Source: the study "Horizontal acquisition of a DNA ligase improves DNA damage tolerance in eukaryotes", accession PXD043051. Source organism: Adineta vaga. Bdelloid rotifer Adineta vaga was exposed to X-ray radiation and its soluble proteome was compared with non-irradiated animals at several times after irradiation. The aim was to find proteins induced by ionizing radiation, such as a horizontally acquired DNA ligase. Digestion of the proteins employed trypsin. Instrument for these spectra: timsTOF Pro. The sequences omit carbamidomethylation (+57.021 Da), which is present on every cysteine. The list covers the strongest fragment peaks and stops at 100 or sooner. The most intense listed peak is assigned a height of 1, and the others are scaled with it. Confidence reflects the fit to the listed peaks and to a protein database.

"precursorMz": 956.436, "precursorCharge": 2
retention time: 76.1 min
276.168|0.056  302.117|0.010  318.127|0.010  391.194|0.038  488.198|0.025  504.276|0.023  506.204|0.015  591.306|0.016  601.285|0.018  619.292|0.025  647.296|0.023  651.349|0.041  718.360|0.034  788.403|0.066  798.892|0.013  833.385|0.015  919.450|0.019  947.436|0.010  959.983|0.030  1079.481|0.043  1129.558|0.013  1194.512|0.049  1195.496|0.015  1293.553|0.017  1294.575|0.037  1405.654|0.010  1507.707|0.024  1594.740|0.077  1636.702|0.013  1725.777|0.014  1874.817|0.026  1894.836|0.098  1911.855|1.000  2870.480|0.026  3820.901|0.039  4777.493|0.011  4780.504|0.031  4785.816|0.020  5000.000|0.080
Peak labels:
276.17	y2
391.19	y3
504.28	y4
651.35	y5
788.40	y6
919.45	y7
1079.48	y8
1194.51	y9
1293.55	y10
647.30	y10++
1507.71	y12
1594.74	y13
1725.78	y14
318.13	b2
506.20	b4
619.29	b5
718.36	b6
833.39	b7
1636.70	b13
488.20	b4-H2O
601.29	b5-H2O
947.44	p-H2O++
1911.86	p
Plausible peptides:
1. WMSTIVDCMHFIDTR (prob. 99%)
Modifications: only the fixed ones | Chemical formula: C83H126N22O24S3 | Observed mass: 1910.857 Da | Stretches of unproven order: T14-R15